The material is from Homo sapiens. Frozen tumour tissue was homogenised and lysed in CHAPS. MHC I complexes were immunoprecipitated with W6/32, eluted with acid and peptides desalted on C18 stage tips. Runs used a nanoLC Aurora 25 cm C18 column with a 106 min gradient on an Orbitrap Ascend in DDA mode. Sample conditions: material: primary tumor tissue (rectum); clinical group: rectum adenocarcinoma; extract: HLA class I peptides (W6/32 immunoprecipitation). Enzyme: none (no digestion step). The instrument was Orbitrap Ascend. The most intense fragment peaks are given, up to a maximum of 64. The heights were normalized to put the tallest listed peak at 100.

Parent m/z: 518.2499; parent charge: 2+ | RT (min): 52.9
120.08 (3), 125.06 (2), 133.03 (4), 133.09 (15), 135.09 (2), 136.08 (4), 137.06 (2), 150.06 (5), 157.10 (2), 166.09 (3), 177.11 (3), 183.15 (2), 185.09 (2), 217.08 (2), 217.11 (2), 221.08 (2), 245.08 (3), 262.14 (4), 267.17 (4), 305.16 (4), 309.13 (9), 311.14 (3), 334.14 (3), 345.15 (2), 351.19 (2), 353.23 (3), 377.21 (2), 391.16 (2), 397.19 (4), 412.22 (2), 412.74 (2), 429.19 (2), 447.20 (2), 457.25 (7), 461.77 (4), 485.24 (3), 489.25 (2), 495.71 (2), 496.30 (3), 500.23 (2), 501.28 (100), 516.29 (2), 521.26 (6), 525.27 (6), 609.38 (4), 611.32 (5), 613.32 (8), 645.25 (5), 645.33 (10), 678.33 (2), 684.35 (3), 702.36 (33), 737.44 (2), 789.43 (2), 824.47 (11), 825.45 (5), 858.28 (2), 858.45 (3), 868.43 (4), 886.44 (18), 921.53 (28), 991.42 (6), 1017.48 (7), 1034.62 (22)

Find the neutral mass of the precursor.
Multiplying (m/z − 1.00728) by 2 gives a neutral mass of 1034.485 Da.

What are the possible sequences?
RPVYEGPSM
Confidence: confident, 99%

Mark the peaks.
136.08,immonium Y
150.06,y1
334.14,y3
353.23,b3
391.16,y4
516.29,b4
645.33,b5
684.35,b6-H2O
702.36,b6
858.45,a8
868.43,b8-H2O
886.44,b8

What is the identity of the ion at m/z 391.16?
The ion y4 accounts for m/z 391.16: the last 4 residues (GPSM), charge 1+.

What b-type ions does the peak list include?
b3, b4, b5, b6 and b8.